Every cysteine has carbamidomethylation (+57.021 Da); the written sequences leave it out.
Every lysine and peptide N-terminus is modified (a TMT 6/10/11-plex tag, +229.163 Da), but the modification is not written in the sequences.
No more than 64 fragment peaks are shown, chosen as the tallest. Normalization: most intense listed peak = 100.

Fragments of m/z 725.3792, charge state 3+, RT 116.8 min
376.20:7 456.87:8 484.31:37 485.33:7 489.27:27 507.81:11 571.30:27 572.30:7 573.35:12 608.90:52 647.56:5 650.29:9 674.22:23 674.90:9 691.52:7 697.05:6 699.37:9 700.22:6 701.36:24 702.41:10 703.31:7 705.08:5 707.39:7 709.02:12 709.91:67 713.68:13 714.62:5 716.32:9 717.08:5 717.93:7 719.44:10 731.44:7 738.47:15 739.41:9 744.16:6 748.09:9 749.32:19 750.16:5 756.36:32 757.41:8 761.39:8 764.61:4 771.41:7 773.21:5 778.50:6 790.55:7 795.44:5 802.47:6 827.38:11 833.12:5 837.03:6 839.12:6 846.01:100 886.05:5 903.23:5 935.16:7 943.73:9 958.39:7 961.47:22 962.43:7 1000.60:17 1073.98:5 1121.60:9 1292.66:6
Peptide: AASAAAVDAGMAMAGQSPVLR (confidence 90%)
PTMs: only the fixed ones
Share of listed intensity explained: 57%
Cleavages seen: 10 of 20
Termini: one end was not made by the enzyme
Order not fixed by the main ion series: A1-V7, D8-G10, M11-A12, P18-V19
Ion assignments:
484.31,y4
485.33,y4 M+1
507.81,b10++
571.30,y5
572.30,y5 M+1
573.35,b11++ or a5
608.90,b12++
674.22,b13++
699.37,y6
709.91,b14++
719.44,p-H2O+++
738.47,b15++ or y7-H2O
756.36,y7
757.41,y7 M+1
771.41,b7
802.47,b16++
827.38,y8
846.01,b17++
943.73,b19++
958.39,y9
1000.60,b20++

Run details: The sample was sourced from Homo sapiens. Proteins were cut into peptides with trypsin. Run on Orbitrap Fusion, fragmented with CID. Expect fragment mass errors of up to 0.5 m/z.